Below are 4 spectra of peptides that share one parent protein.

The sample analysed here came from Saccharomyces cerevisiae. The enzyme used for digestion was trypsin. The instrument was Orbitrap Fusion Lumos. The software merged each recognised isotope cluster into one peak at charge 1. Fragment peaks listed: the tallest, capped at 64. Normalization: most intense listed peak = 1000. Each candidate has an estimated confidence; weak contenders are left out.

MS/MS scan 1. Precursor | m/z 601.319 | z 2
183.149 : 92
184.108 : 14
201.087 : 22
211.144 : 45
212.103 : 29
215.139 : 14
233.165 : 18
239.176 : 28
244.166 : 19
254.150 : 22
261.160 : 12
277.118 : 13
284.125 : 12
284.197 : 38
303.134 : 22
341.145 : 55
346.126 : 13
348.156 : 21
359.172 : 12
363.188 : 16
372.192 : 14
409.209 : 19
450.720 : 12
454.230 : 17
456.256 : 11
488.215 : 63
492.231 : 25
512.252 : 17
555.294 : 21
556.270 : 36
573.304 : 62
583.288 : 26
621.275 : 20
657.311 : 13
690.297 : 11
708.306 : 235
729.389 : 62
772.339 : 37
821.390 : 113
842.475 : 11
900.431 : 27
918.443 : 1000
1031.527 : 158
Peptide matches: {"AVLPISEETDK": 0.99}
Fragment assignments: 918.443 = y8; 708.306 = y6; 1031.527 = y9; 821.390 = y7; 183.149 = int. LP-CO; 211.144 = int. LP; 284.197 = b3; 900.431 = y8-H2O; 492.231 = y4; 621.275 = y5; 363.188 = y3; 346.126 = int. SEE; 657.311 = int. PISEET; 450.720 = y8-H2O^2; 690.297 = y6-H2O

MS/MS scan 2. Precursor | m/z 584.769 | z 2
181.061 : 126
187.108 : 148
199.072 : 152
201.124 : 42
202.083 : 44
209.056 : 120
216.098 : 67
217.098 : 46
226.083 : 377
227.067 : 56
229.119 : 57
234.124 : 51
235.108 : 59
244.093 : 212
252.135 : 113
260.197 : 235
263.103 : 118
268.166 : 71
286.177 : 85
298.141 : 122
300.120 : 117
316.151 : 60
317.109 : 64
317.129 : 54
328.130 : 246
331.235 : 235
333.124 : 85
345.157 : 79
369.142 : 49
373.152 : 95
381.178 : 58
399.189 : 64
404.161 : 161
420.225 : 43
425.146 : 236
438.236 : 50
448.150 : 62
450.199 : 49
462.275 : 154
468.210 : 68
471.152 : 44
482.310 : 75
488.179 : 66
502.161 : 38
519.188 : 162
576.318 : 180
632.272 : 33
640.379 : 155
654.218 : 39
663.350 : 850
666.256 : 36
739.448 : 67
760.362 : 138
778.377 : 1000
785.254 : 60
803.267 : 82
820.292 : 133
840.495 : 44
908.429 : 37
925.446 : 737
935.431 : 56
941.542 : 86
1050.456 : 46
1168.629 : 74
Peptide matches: {"ENFDSNMAIK": 0.99}
Fragment assignments: 778.377 = y7; 663.350 = y6; 925.446 = y8; 226.083 = b2-H2O; 331.235 = y3; 260.197 = y2; 244.093 = b2; 576.318 = y5; 404.161 = int. SNMA; 462.275 = y4; 760.362 = y7-H2O; 820.292 = b7-H2O; 263.103 = int. FD; 373.152 = b3-H2O; 333.124 = int. SNM; 216.098 = a2; 488.179 = b4-H2O; 317.109 = int. DSN; 448.150 = int. DSNM; 235.108 = int. FD-CO; 381.178 = y7-NH3^2; 227.067 = b2-NH3; 317.129 = int. NMA; 202.083 = int. SN

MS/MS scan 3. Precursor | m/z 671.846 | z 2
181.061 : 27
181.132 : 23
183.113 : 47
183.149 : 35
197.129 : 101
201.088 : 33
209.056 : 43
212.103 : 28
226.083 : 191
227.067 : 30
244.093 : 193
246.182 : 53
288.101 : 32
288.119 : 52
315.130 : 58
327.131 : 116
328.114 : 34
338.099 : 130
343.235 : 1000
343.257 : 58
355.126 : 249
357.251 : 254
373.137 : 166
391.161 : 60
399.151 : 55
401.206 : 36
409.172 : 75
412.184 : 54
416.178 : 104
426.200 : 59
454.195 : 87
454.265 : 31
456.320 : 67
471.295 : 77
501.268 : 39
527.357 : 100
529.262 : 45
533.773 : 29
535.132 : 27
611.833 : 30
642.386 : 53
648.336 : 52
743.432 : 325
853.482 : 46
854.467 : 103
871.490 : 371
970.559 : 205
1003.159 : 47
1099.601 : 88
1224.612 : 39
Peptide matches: {"ENEVQTDAIPVK": 0.99}
Fragment assignments: 343.235 = y3; 871.490 = y8; 743.432 = y7; 355.126 = b3-H2O; 970.559 = y9; 244.093 = b2; 226.083 = b2-H2O; 373.137 = b3; 416.178 = int. QTDA; 854.467 = y8-NH3; 197.129 = int. PV; 527.357 = y5; 1099.601 = y10; 454.195 = b4-H2O; 456.320 = y4; 642.386 = y6; 246.182 = y2; 288.119 = int. TDA; 853.482 = y8-H2O; 401.206 = int. TDAI; 227.067 = b2-NH3

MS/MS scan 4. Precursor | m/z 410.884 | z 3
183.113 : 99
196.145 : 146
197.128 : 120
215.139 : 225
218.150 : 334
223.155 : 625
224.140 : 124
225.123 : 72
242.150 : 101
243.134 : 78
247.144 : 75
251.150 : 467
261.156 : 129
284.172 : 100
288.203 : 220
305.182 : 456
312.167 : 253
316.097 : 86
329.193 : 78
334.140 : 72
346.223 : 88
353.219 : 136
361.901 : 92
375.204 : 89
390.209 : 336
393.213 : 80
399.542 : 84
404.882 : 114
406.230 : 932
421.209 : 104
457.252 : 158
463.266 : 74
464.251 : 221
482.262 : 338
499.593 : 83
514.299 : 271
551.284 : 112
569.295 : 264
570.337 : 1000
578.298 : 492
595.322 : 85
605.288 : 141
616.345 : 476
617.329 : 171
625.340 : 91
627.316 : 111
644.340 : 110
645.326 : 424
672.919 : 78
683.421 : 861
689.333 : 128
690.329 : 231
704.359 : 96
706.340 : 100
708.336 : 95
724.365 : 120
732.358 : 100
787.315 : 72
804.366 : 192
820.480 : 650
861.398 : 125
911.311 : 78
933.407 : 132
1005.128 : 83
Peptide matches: {"QLKEYYTSAK": 0.99}
Fragment assignments: 406.230 = y4; 305.182 = y3; 645.326 = b5-NH3; 482.262 = b4-NH3; 218.150 = y2; 569.295 = y5; 353.219 = b3-NH3; 861.398 = y7; 224.140 = b2-H2O; 404.882 = parent-H2O^3; 551.284 = y5-H2O; 644.340 = b5-H2O; 421.209 = int. KEY; 242.150 = b2; 732.358 = y6; 225.123 = b2-NH3

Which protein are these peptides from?
Nucleoporin NUP159 (NUP159, P40477).

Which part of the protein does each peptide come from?
AVLPISEETDK (322-332), ENFDSNMAIK (1025-1034), ENEVQTDAIPVK (1132-1143), QLKEYYTSAK (1189-1198).

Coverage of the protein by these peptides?
43/1460 residues (3%).